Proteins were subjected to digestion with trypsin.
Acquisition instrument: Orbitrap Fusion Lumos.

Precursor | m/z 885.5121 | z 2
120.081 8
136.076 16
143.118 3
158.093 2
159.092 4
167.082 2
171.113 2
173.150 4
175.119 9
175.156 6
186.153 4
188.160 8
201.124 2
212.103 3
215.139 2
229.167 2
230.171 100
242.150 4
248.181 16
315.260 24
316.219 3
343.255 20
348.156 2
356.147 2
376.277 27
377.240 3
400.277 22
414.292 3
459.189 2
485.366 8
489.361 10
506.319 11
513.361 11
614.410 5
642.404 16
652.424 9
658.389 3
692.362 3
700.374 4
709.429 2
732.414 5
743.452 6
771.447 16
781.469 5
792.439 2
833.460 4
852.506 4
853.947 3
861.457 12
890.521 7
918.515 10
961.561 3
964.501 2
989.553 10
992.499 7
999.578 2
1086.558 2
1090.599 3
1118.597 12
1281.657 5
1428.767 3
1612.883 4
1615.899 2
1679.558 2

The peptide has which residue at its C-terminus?
Lysine, symbol K.

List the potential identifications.
  [TMT6plex]-IGIEEFAEYLK[TMT6plex] (0.99)

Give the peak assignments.
y(1) at 376.277; y(2) at 489.361; y(3) at 652.424; y(4) at 781.469; y(5) at 852.506; y(6) at 999.578; b(1) at 343.255; b(2) at 400.277; b(3) at 513.361; b(4) at 642.404; b(5) at 771.447; b(6) at 918.515; b(7) at 989.553; b(8) at 1118.597; b(9) at 1281.657; a(1) at 315.260; a(3) at 485.366; a(4) at 614.410; a(5) at 743.452; a(6) at 890.521; a(7) at 961.561; a(8) at 1090.599; int GI-CO at 143.118; int GI at 171.113; int EFA at 348.156; Imm-F at 120.081; Imm-Y at 136.076; tag ion at 230.171